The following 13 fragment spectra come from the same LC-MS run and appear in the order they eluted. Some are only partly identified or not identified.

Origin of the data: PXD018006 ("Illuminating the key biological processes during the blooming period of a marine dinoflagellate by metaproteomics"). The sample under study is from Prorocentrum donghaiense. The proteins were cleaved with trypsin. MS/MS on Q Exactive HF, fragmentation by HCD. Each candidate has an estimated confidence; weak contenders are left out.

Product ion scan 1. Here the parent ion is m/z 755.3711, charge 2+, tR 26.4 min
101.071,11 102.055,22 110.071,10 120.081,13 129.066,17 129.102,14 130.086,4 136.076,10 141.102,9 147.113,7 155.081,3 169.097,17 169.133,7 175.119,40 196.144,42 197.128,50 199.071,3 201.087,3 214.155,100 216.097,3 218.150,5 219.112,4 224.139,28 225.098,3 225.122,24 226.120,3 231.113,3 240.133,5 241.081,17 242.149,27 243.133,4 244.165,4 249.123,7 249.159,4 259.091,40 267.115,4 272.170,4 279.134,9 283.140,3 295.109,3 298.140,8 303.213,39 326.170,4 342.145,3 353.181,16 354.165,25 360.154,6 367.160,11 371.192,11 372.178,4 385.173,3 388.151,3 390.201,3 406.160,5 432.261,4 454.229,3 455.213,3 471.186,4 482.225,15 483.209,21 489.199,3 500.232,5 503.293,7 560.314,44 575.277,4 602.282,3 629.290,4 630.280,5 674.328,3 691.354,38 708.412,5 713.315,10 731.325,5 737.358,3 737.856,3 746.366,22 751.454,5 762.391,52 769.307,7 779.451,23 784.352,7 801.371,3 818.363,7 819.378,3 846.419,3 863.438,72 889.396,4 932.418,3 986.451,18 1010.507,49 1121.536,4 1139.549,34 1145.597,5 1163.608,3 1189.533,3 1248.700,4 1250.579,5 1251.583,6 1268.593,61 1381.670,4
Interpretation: no peptide assigned

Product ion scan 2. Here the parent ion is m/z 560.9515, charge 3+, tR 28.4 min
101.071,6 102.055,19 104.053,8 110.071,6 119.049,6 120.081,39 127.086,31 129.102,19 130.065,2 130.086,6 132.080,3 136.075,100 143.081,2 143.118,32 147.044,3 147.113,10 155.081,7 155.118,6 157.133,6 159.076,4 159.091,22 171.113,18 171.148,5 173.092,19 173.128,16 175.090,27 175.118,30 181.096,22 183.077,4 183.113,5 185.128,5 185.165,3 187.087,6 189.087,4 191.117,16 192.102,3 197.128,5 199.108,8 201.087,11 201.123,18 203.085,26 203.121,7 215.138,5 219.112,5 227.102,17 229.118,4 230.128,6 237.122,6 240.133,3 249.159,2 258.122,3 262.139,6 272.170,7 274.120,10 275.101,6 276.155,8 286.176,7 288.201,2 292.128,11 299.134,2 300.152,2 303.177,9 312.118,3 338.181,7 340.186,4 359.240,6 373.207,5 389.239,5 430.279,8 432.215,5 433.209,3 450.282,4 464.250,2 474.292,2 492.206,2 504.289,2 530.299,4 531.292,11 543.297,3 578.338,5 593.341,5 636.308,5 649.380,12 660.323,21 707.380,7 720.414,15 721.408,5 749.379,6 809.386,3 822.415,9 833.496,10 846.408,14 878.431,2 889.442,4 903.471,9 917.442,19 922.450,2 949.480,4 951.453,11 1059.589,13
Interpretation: YQEAEPELAAQFKR at M+1 (very strong, 99%)
Modifications: none
Bond coverage: 9 of 13
Order not shown by the fragments: Y1-Q2, E3-A4, P6-E7, F12-K13
Fragment matches:
175.118	y1
450.282	y3
578.338	y4
649.380	y5
720.414	y6
833.496	y7
1059.589	y9
530.299	y9^2
292.128	b2
492.206	b4
274.120	b2-H2O
275.101	b2-NH3
340.186	int PEL
101.071	imm(Q)
102.055	imm(E)
120.081	imm(F)
136.075	imm(Y)

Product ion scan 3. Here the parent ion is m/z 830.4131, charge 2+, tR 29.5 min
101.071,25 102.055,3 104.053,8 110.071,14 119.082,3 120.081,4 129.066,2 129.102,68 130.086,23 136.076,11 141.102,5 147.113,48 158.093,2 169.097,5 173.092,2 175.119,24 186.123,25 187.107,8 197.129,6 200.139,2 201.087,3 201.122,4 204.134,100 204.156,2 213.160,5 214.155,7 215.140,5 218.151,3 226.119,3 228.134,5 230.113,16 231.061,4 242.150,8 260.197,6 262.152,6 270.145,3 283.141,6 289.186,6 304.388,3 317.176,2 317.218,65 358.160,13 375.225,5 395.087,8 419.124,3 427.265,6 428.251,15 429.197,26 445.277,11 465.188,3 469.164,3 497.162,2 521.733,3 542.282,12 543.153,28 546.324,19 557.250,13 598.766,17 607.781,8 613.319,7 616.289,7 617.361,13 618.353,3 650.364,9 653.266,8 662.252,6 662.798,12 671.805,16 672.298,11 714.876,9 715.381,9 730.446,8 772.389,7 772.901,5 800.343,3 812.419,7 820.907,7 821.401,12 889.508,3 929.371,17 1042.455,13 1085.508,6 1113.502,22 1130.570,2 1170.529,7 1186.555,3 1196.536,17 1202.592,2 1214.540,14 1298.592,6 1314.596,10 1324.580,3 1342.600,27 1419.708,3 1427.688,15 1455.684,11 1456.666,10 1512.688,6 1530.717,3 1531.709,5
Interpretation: DDEHRFELATQLGK at M+1 (very strong, 99%)
Modifications: none
Bond coverage: 12 of 13
Order not shown by the fragments: F6-E7
Fragment matches:
147.113	y1
204.134	y2
317.218	y3
445.277	y4
546.324	y5
617.361	y6
730.446	y7
650.364	y11^2
714.876	y12^2
772.389	y13^2
231.061	b2
497.162	b4
653.266	b5
929.371	b7
465.188	b7^2
1042.455	b8
521.733	b8^2
1113.502	b9
557.250	b9^2
1214.540	b10
607.781	b10^2
1342.600	b11
671.805	b11^2
1455.684	b12
1512.688	b13
129.102	y1-H2O
130.086	y1-NH3
186.123	y2-H2O
187.107	y2-NH3
427.265	y4-H2O
428.251	y4-NH3
1196.536	b10-H2O
598.766	b10-H2O^2
1324.580	b11-H2O
662.798	b11-H2O^2
469.164	a4
1186.555	a10
1427.688	a12
820.907	p-H2O^2
821.401	p-NH3^2
173.092	int AT
214.155	int QL-CO
230.113	int TQ
242.150	int QL
101.071	imm(Q)
102.055	imm(E)
110.071	imm(H)
120.081	imm(F)
715.381	y12^2 isotope

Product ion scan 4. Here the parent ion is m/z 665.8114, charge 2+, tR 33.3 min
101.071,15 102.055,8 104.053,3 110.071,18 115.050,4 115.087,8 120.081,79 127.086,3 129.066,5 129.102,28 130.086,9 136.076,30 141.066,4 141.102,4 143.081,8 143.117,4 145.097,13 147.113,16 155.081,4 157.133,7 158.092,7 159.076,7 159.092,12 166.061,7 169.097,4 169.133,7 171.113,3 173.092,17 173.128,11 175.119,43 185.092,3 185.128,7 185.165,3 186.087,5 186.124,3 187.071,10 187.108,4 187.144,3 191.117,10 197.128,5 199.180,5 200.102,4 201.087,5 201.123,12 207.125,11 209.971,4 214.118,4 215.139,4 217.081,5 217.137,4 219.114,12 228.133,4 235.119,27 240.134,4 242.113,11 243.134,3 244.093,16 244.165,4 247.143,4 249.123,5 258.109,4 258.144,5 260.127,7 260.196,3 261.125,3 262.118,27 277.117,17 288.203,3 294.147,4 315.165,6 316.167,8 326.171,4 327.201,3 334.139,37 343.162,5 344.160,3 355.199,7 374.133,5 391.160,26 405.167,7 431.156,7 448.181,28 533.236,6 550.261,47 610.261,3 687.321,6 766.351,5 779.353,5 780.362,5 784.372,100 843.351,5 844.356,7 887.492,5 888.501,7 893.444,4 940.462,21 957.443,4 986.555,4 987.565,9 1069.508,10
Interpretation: [Carbamyl]-AFEGVPHPYDR (strong, 85%)
Modifications: carbamylation on the N-terminus
Precursor error: -1.5 ppm
Bond coverage: 8 of 10
Order not shown by the fragments: P8-D10
Fragment matches:
175.119	y1
550.261	y4
687.321	y5
344.160	y5^2
784.372	y6
940.462	y8
1069.508	y9
115.050	b1
262.118	b2
391.160	b3
448.181	b4
158.092	y1-NH3
533.236	y4-NH3
159.076	int EG-CO
169.133	int VP-CO
187.071	int EG
197.128	int VP
207.125	int PH-CO
235.119	int PH
249.123	int FE-CO
261.125	int PY
277.117	int FE
334.139	int FEG
610.261	int PHPYD
102.055	imm(E)
110.071	imm(H)
120.081	imm(F)
136.076	imm(Y)

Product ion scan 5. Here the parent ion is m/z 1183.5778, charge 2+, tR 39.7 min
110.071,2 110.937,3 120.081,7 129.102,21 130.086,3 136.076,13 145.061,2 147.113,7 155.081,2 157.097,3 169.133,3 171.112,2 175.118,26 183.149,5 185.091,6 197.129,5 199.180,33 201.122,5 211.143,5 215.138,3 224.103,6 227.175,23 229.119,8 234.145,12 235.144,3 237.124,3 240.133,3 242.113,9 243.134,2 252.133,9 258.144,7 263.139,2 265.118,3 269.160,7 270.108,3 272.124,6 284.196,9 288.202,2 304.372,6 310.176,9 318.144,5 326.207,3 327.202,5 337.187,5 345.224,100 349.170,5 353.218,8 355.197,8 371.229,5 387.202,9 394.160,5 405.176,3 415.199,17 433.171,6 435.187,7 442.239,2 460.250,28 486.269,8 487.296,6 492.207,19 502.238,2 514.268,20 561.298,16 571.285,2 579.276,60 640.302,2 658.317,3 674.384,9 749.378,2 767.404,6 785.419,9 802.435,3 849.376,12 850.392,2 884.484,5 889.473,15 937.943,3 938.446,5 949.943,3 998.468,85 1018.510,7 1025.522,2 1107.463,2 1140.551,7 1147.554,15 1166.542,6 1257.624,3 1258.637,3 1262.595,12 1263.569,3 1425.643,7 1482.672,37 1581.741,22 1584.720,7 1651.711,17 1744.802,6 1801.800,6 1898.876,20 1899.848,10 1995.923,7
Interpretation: unknown

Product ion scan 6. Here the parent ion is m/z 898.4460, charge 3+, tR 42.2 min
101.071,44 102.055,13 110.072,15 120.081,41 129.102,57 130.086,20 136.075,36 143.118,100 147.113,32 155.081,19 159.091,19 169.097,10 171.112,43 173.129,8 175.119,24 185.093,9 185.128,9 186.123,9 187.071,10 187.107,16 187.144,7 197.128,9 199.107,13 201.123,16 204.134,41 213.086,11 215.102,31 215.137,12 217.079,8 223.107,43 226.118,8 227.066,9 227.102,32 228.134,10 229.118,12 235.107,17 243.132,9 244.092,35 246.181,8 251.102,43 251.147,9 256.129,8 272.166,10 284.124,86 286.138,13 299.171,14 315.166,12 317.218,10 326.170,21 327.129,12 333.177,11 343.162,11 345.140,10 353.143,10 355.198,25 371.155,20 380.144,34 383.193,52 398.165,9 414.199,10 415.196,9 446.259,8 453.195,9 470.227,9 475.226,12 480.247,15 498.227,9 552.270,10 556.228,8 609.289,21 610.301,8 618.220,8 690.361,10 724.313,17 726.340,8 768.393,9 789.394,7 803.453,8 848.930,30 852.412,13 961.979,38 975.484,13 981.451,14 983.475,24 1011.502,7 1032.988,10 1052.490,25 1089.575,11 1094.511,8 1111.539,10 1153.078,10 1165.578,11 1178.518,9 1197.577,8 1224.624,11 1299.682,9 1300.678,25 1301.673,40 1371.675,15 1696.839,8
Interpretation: VVQ[Deamidated]DALDWLDKNQLAEKDEFEGK at M+2 (weak, 55%) / VVQDALDWLDKNQLAEKDEFEGK at M+3 (very weak, 30%)
Fragment matches (best match):
147.113	y1
204.134	y2
333.177	y3
480.247	y4
609.289	y5
724.313	y6
852.412	y7
981.451	y8
1052.490	y9
1165.578	y10
768.393	y13^2
975.484	y16^2
1032.988	y17^2
129.102	y1-H2O
130.086	y1-NH3
186.123	y2-H2O
187.107	y2-NH3
315.166	y3-H2O
610.301	b6-NH3
101.071	imm(Q)
102.055	imm(E)
120.081	imm(F)
159.091	imm(W)

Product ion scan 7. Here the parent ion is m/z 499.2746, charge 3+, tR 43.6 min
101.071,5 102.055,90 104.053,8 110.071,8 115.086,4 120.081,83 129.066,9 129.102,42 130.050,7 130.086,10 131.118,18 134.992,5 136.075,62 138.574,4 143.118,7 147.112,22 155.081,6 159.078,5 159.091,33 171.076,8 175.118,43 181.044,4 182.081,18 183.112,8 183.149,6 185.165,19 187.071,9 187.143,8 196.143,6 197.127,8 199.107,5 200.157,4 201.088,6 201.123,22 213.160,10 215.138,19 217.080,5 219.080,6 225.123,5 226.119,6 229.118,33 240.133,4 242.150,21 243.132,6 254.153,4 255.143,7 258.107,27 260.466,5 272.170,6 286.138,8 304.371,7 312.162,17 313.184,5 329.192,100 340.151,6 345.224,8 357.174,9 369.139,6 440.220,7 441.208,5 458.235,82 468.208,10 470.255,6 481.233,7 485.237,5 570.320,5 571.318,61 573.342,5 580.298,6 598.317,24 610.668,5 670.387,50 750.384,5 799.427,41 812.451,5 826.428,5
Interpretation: LQAGEVVEVLEGPR (very strong, 99%)
Modifications: none
Precursor error: -1.5 ppm
Bond coverage: 10 of 13
Specificity: one end was not made by the enzyme
Order not shown by the fragments: L1-Q2, G4-V6
Fragment matches:
175.118	y1
272.170	y2
329.192	y3
458.235	y4
571.318	y5
670.387	y6
799.427	y7
242.150	b2
313.184	b3
598.317	b6
826.428	b8
255.143	y2-NH3
312.162	y3-NH3
440.220	y4-H2O
441.208	y4-NH3
225.123	b2-NH3
570.320	a6
258.107	int AGE
286.138	int GEV
357.174	int AGEV
101.071	imm(Q)
102.055	imm(E)

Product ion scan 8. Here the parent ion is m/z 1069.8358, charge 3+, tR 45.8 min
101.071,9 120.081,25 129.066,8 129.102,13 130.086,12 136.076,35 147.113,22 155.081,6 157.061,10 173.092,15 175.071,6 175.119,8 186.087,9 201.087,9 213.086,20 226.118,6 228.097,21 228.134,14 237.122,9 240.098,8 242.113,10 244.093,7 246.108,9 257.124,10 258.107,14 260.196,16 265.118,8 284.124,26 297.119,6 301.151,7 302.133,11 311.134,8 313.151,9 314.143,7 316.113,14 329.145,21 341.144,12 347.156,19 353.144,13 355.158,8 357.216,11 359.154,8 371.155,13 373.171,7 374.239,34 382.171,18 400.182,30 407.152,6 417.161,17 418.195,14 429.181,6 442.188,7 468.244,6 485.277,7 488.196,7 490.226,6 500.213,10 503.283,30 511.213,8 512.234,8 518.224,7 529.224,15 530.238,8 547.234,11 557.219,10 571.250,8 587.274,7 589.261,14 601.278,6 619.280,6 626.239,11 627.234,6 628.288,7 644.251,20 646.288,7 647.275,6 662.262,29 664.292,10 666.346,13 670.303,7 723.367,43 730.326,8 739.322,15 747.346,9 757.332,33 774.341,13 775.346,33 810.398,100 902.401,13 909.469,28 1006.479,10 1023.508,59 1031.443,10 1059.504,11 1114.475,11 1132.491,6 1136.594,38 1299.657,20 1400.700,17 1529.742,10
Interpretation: SSATAEDLPDASFAGQQETYLNVSGYENLK at M+2 (very strong, 98%)
Modifications: none
Bond coverage: 20 of 29
Order not shown by the fragments: P9-Q17
Fragment matches:
147.113	y1
260.196	y2
374.239	y3
503.283	y4
666.346	y5
723.367	y6
810.398	y7
909.469	y8
1023.508	y9
1136.594	y10
1299.657	y11
1400.700	y12
1529.742	y13
175.071	b2
246.108	b3
347.156	b4
418.195	b5
547.234	b6
662.262	b7
775.346	b8
129.102	y1-H2O
130.086	y1-NH3
357.216	y3-NH3
1006.479	y9-NH3
157.061	b2-H2O
228.097	b3-H2O
329.145	b4-H2O
400.182	b5-H2O
529.224	b6-H2O
644.251	b7-H2O
757.332	b8-H2O
747.346	a8
129.066	int AG
155.081	int AT-H2O
173.092	int AT
186.087	int GQ
201.087	int AE
213.086	int PD
228.134	int LN
237.122	int TY-CO
240.098	int QE-H2O
244.093	int EN
257.124	int QQ
258.107	int QE
265.118	int TY
284.124	int PDA
301.151	int NVS
302.133	int TAE
314.143	int GQQ
316.113	int AED
341.144	int QET-H2O
359.154	int QET
371.155	int PDAS
373.171	int ATAE
417.161	int TAED
518.224	int PDASF
589.261	int PDASFA
101.071	imm(Q)
120.081	imm(F)
136.076	imm(Y)

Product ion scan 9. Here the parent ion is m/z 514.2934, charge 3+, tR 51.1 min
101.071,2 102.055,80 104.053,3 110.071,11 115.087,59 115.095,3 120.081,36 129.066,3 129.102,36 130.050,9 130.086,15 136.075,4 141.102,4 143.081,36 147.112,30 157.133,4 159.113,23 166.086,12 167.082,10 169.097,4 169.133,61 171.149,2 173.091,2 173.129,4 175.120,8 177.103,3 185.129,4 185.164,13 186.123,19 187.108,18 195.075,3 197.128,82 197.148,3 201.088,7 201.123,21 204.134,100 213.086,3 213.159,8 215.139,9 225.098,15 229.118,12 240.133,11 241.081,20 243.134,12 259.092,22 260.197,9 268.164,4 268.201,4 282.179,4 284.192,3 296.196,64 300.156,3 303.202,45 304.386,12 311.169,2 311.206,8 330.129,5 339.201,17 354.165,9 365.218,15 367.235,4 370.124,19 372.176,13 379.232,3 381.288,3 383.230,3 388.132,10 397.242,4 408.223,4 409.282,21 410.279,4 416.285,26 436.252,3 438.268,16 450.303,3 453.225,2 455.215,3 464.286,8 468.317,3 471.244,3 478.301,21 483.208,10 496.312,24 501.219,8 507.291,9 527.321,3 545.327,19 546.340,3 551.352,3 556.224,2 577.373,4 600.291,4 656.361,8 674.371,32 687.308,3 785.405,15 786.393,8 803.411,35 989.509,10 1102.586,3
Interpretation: AAPVVLSVEEELVGK at M+1 (very strong, 99%)
Modifications: none
Bond coverage: 12 of 14
Order not shown by the fragments: S7-V8
Fragment matches:
147.112	y1
204.134	y2
303.202	y3
416.285	y4
545.327	y5
674.371	y6
803.411	y7
989.509	y9
1102.586	y10
143.081	b2
240.133	b3
339.201	b4
438.268	b5
551.352	b6
129.102	y1-H2O
130.086	y1-NH3
186.123	y2-H2O
187.108	y2-NH3
527.321	y5-H2O
656.361	y6-H2O
785.405	y7-H2O
115.087	a2
311.206	a4
268.164	int APV
296.196	int PVV
354.165	int EEL-H2O
367.235	int APVV
370.124	int EEE-H2O
372.176	int EEL
388.132	int EEE
409.282	int PVVL
471.244	int EELV
496.312	int PVVLS
501.219	int EEEL
102.055	imm(E)

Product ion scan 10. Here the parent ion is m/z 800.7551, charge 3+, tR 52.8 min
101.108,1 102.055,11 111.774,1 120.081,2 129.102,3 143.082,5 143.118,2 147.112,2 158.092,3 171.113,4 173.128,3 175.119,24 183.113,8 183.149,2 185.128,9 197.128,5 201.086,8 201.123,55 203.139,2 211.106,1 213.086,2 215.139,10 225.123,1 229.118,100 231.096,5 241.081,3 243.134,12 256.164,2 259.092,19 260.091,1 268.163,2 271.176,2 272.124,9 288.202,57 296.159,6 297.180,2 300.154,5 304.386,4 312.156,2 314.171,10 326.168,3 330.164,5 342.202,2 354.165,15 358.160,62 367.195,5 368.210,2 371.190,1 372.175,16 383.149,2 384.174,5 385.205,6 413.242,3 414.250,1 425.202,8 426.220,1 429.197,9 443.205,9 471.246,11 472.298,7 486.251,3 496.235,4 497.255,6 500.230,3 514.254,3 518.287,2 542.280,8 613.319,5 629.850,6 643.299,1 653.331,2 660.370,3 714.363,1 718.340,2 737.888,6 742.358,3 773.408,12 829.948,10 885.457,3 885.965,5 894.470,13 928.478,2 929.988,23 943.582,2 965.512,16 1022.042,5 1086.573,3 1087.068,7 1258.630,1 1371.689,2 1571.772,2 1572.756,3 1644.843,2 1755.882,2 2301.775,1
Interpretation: none found

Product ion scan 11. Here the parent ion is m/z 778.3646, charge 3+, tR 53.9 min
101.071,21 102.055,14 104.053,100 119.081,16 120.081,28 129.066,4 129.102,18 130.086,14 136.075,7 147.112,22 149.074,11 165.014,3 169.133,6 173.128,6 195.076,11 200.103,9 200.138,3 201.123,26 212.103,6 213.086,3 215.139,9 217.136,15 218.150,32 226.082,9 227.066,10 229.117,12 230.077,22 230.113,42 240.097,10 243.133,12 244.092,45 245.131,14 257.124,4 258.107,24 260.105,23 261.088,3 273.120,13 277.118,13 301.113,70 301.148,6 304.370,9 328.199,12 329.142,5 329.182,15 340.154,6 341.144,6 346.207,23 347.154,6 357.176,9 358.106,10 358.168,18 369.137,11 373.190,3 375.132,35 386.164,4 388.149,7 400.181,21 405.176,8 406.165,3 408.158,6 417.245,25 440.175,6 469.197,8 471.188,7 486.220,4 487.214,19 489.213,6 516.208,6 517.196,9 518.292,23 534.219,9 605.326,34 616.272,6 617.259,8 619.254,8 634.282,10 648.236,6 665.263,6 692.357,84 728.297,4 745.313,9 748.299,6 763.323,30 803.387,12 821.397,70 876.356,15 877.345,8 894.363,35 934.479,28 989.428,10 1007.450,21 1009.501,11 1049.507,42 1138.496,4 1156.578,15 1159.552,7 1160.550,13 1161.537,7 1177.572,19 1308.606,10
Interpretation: TQQEFEMLM[Oxidation]QDLESSTAQAK at M+2 (strong, 90%)
Modifications: oxidation on M9
Bond coverage: 18 of 19
Order not shown by the fragments: T1-Q2
Fragment matches:
147.112	y1
218.150	y2
346.207	y3
417.245	y4
518.292	y5
605.326	y6
692.357	y7
821.397	y8
934.479	y9
1049.507	y10
1177.572	y11
230.113	b2
358.168	b3
487.214	b4
634.282	b5
763.323	b6
894.363	b7
1007.450	b8
129.102	y1-H2O
130.086	y1-NH3
200.138	y2-H2O
201.123	y2-NH3
328.199	y3-H2O
329.182	y3-NH3
803.387	y8-H2O
1159.552	y11-H2O
1160.550	y11-NH3
212.103	b2-H2O
213.086	b2-NH3
341.144	b3-NH3
616.272	b5-H2O
617.259	b5-NH3
745.313	b6-H2O
876.356	b7-H2O
877.345	b7-NH3
989.428	b8-H2O
200.103	int AQ
215.139	int LE-CO
217.136	int ML-CO
229.117	int DL
240.097	int QE-H2O
243.133	int LE
244.092	int QD
245.131	int ML
257.124	int QQ
258.107	int QE
261.088	int EM
277.118	int EF
301.148	int TAQ
347.154	int SSTA
357.176	int QDL
386.164	int QQE
405.176	int QEF
408.158	int FEM
486.220	int QDLE
534.219	int QEFE
101.071	imm(Q)
102.055	imm(E)
104.053	imm(M)
120.081	imm(F)

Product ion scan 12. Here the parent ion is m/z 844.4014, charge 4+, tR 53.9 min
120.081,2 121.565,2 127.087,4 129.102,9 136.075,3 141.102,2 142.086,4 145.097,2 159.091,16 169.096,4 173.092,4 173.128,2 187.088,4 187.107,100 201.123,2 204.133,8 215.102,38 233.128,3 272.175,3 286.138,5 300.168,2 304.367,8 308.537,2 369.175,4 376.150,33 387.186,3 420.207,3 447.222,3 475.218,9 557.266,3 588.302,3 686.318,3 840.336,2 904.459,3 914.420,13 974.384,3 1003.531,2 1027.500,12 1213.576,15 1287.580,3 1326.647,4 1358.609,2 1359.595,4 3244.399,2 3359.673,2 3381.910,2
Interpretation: DVATVDSSYDKYDIPYDVIWLDIEHTDGK at M+2 (strong, 90%)
Modifications: none
Bond coverage: 12 of 28
Order not shown by the fragments: D1-V2, V5-V18, T26-D27, G28-K29
Fragment matches:
204.133	y2
420.207	y4
557.266	y5
686.318	y6
914.420	y8
1027.500	y9
1213.576	y10
1326.647	y11
215.102	b2
286.138	b3
387.186	b4
1287.580	b22^2
129.102	y1-H2O
369.175	b4-H2O
187.107	a2
145.097	int AT-CO
173.092	int AT
173.128	int TV-CO
201.123	int TV
272.175	int IW-CO
300.168	int IW
376.150	int PYD
475.218	int PYDV
588.302	int PYDVI
136.075	imm(Y)
159.091	imm(W)

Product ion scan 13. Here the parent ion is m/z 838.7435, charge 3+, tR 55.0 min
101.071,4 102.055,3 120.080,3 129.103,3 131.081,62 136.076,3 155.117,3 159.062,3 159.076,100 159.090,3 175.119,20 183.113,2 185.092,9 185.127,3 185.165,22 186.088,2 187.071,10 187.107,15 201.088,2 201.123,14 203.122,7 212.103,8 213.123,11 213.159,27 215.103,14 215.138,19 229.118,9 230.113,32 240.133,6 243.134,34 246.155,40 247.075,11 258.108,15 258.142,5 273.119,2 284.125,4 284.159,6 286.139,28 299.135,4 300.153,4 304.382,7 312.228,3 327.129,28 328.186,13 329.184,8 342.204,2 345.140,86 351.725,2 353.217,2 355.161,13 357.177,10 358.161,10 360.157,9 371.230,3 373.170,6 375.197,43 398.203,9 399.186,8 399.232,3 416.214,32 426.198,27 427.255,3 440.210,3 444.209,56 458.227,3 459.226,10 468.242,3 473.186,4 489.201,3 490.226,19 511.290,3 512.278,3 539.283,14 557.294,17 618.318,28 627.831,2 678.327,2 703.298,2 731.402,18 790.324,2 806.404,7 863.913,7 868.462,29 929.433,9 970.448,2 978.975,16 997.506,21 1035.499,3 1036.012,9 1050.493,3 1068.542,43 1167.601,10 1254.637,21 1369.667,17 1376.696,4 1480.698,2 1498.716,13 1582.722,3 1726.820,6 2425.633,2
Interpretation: SAADVIVMDLEDSVAEHLKDEAR at M+1 (very strong, 99%)
Modifications: none
Bond coverage: 21 of 22
Order not shown by the fragments: S1-A2
Fragment matches:
175.119	y1
246.155	y2
375.197	y3
490.226	y4
618.318	y5
731.402	y6
868.462	y7
997.506	y8
1068.542	y9
1167.601	y10
1254.637	y11
627.831	y11^2
1369.667	y12
1498.716	y13
806.404	y14^2
1726.820	y15
863.913	y15^2
929.433	y16^2
978.975	y17^2
1035.499	y18^2
159.076	b2
230.113	b3
345.140	b4
444.209	b5
557.294	b6
1480.698	y13-H2O
970.448	y17-NH3^2
212.103	b3-H2O
327.129	b4-H2O
426.198	b5-H2O
539.283	b6-H2O
131.081	a2
416.214	a5
185.165	int VI-CO
187.071	int AD
187.107	int SV
201.088	int AE
201.123	int DL-CO
213.159	int VI
215.103	int DV
215.138	int LE-CO
229.118	int DL
240.133	int SVA-H2O
243.134	int LE
247.075	int MD
258.108	int AAD
258.142	int SVA
286.139	int ADV
300.153	int VAE
312.228	int VIV
328.186	int DVI
355.161	int KDE-H2O
357.177	int AADV
358.161	int DLE
360.157	int MDL
373.170	int KDE
427.255	int DVIV
459.226	int IVMD
473.186	int DLED
489.201	int MDLE
102.055	imm(E)